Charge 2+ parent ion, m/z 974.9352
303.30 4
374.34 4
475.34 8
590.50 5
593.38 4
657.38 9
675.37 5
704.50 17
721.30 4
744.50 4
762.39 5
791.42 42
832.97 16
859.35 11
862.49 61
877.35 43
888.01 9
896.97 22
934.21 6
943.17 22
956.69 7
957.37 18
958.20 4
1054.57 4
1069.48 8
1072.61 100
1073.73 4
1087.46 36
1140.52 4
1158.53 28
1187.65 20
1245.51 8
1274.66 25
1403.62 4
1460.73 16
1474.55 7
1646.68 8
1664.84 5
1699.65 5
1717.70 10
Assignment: GVQGM[Oxidation]GESDPIASNDTAAGR (0.99)
Mods: oxidation on M5; Formula: C76H125N25O33S; Theoretical neutral mass: 1947.8592 Da; Error: -1.7 ppm; Share of listed intensity explained: 92%; Bond coverage: 15 of 19; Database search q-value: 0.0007; Observed mass: 1947.856 Da
Peak identities: 303.30 = y3, 374.34 = y4, 475.34 = y5, 590.50 = y6, 704.50 = y7, 791.42 = y8, 862.49 = y9, 1072.61 = y11, 1187.65 = y12, 1274.66 = y13, 1403.62 = y14, 1460.73 = y15, 1664.84 = y17, 832.97 = y17++, 896.97 = y18++, 675.37 = b7, 762.39 = b8, 877.35 = b9, 1087.46 = b11, 1158.53 = b12, 1245.51 = b13, 1474.55 = b15, 1717.70 = b18, 1054.57 = y11-H2O, 888.01 = y18-H2O++, 657.38 = b7-H2O, 744.50 = b8-H2O, 859.35 = b9-H2O, 957.37 = b10-NH3, 1069.48 = b11-H2O, 1140.52 = b12-H2O, 1699.65 = b18-H2O, 958.20 = b10-NH3 isotope, 1073.73 = y11 isotope

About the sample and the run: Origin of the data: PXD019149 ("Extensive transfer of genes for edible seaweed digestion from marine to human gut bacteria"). The biological source of the sample is Bacteroides thetaiotaomicron. Bacteroides thetaiotaomicron strain 3731 was grown on seaweed-derived carrageenan or galactose as the sole carbon source, in triplicate. Soluble, secreted and membrane proteomes were enriched and analysed by LC-MS/MS to find proteins used in seaweed polysaccharide degradation. Recorded for this sample: strain: 3731. For digestion, trypsin was used. Run on LTQ Orbitrap Classic, fragmented with CID. Fragments were measured at unit resolution, so match them within 0.5 m/z.